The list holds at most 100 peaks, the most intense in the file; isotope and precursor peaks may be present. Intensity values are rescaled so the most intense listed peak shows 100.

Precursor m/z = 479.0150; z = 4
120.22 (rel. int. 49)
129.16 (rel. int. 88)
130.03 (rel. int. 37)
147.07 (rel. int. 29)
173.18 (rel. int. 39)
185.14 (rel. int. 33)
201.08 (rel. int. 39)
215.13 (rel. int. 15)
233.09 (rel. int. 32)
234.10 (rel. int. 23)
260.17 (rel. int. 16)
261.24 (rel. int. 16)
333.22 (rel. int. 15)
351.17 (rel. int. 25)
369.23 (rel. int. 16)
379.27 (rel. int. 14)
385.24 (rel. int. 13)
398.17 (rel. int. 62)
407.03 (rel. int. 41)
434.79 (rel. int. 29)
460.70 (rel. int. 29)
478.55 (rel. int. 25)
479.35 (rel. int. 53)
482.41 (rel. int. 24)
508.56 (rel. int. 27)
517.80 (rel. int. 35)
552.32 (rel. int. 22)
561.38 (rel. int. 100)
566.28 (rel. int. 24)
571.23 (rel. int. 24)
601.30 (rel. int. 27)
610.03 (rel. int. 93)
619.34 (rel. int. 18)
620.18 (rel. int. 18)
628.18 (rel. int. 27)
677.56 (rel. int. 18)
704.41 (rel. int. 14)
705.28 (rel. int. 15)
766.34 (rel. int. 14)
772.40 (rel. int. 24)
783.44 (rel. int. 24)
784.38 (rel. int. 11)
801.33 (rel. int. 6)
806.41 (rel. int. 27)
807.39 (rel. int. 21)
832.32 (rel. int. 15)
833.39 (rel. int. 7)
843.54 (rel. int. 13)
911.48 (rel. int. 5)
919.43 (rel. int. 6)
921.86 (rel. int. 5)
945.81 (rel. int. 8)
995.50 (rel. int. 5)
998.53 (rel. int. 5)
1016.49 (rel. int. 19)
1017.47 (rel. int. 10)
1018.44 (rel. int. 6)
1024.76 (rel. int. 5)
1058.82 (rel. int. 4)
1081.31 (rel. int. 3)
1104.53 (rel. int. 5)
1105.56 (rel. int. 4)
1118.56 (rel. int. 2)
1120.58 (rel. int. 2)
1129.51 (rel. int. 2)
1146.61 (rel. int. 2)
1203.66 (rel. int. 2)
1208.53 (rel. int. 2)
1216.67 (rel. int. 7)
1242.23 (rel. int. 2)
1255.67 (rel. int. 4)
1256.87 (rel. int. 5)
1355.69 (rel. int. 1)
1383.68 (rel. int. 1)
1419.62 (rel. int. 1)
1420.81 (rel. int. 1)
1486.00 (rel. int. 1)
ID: LFAEVHSIPLTEKDVSK (secure, 99%)
Chemical formula: C87H141N21O27 | Bond coverage: 10 of 16 | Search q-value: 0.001
Fragment matches: [(147.07, "y1"), (333.22, "y3"), (705.28, "y6"), (806.41, "y7"), (919.43, "y8"), (460.70, "y8++"), (1016.49, "y9"), (508.56, "y9++"), (1129.51, "y10"), (1216.67, "y11"), (677.56, "y12++"), (261.24, "b2"), (1208.53, "b11"), (129.16, "y1-H2O"), (998.53, "y9-H2O"), (766.34, "b7-H2O"), (233.09, "a2"), (120.22, "Imm-F"), (1017.47, "y9 M+1")]

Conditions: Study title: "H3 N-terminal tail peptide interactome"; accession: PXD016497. Sample from Xenopus laevis. Cleaved with trypsin. Which instrument and fragmentation? Orbitrap Fusion and HCD. Fragment m/z values are accurate only to about 0.5.